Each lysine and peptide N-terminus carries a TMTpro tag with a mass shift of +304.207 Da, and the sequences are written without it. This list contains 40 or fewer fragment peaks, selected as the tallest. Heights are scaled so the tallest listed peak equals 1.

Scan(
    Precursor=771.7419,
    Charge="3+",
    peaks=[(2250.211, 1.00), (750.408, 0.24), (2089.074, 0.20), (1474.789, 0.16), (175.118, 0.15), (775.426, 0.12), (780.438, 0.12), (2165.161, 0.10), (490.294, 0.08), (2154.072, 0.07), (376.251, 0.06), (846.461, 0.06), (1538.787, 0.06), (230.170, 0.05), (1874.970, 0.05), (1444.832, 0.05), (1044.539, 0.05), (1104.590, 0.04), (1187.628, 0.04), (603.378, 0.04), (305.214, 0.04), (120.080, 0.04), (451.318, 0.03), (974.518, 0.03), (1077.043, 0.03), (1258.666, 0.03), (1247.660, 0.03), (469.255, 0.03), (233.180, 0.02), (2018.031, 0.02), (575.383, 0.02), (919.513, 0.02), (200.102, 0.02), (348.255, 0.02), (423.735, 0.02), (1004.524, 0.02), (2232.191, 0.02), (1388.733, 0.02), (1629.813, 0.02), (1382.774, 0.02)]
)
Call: ANIGDAQAM[+15.9949]GQRPITFFR - 99%
PTMs: oxidation on M9; Calculated monoisotopic mass: 2312.2020 Da; Intensity explained: 41%; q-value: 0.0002; Protein: Alanine aminotransferase 1 (Gpt, Q8QZR5); Protein positions: 66-83; Order not shown by the fragments: G4-D5, A8-R12, P13-T15
Identified fragments: 175.118 y1+ +R, 469.255 y3+ +FF, 780.438 y6+ +PIT, 1538.787 y13+, 376.251 b1+ +A, 490.294 b2+ +N, 603.378 b3+ +I, 775.426 b5+ +GD, 846.461 b6+ +A, 974.518 b7+ +Q, 919.513 y7-NH3+, 1104.590 y9-NH3+, 1474.789 y13-CH4SO+, 348.255 a1+, 575.383 a3+, 750.408 precursor-CH4SO+++, 120.080 F immonium, 305.214 cleaved tag

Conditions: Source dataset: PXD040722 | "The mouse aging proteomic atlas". The sample was obtained from Mus musculus. Conditions of this sample: strain: C57BL/6J; genotype: wild type; mixed in run: ages 6, 15, 24 and 30 months. Proteolytic enzyme: trypsin. Run on Orbitrap Fusion Lumos.